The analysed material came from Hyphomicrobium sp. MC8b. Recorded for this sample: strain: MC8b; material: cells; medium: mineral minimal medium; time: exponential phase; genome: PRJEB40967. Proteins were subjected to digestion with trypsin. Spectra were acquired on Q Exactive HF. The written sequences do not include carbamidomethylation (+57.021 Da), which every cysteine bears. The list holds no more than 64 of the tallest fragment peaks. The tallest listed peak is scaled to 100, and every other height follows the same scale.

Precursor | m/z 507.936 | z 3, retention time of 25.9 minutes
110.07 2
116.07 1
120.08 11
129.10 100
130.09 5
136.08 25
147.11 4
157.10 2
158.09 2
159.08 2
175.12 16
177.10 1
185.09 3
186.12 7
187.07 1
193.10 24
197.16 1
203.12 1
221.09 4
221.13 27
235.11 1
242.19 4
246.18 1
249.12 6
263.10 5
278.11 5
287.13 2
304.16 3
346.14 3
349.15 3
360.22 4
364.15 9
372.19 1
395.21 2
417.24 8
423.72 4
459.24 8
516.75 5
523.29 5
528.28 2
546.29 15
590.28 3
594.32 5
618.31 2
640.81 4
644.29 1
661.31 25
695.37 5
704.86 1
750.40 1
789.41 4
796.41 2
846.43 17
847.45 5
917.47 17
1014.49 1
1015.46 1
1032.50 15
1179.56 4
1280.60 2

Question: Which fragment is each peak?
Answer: imm. F (120.08), y(1)-NH3 (158.09), y(1) (175.12), b(2) (242.19), y(2)-NH3 (287.13), y(2) (304.16), int. TFD-H2O (346.14), int. TFD (364.15), int. DGKA (372.19), y(3) (417.24), y(8)^2 (459.24), y(9)^2 (516.75), y(4)-H2O (528.28), y(4) (546.29), y(10)^2 (590.28), y(11)^2 (640.81), y(12)^2 (704.86), y(8) (917.47), y(9)-H2O (1014.49), y(9)-NH3 (1015.46), y(9) (1032.50), y(10) (1179.56), y(11) (1280.60)

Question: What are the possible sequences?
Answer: LKTFDDGKAEIER
Match probability: 0.99
Other possibilities: nothing close

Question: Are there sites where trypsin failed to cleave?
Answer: Missed after K2 and K8; count 2.

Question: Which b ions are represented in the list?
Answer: b2.

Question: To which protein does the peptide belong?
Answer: Chitooligosaccharide deacetylase (HYPDE_35518, N0BF76, Hyphomicrobium denitrificans), residues 132 to 144.

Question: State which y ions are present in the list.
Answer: y1, y2, y3, y4, y8, y9, y10, y11 and y12.